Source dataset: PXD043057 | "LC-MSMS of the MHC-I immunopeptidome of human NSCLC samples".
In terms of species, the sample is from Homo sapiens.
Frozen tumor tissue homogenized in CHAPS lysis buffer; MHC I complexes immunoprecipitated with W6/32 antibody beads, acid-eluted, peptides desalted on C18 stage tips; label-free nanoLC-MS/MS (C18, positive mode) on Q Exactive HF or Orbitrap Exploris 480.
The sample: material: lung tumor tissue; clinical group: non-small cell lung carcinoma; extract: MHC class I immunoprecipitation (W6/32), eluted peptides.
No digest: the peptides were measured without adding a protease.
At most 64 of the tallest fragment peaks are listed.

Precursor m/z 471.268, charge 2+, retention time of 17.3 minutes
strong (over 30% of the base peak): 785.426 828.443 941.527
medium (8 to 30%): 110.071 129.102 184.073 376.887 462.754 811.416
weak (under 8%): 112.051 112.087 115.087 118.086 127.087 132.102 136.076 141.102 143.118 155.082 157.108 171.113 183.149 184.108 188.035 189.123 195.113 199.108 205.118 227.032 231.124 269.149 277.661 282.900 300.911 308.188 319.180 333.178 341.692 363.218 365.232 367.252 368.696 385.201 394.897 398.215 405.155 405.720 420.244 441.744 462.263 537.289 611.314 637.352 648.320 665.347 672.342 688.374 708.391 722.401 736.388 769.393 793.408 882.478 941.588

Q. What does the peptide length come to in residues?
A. The peptide has 9 residues.

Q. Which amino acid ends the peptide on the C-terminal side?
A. L/I, that is, leucine or isoleucine.

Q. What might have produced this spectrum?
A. RPGSRQAGL - 0.99

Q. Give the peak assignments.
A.
mz,ion
132.102,y1
189.123,y2
688.374,y7
785.426,y8
398.215,b4
277.661,b5^2
341.692,b6^2
405.720,b8^2
171.113,y2-H2O
537.289,b5-NH3
269.149,b5-NH3^2
665.347,b6-NH3
333.178,b6-NH3^2
736.388,b7-NH3
368.696,b7-NH3^2
793.408,b8-NH3
462.263,parent-H2O^2
462.754,parent-NH3^2
941.527,parent
112.087,R-NH3 immonium

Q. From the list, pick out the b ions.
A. b4, b5, b6 and b8.

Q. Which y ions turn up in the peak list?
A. y1, y2, y7 and y8.

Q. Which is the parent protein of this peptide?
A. PDZ and LIM domain protein 2 (PDLIM2, Q96JY6), residues 175 to 183.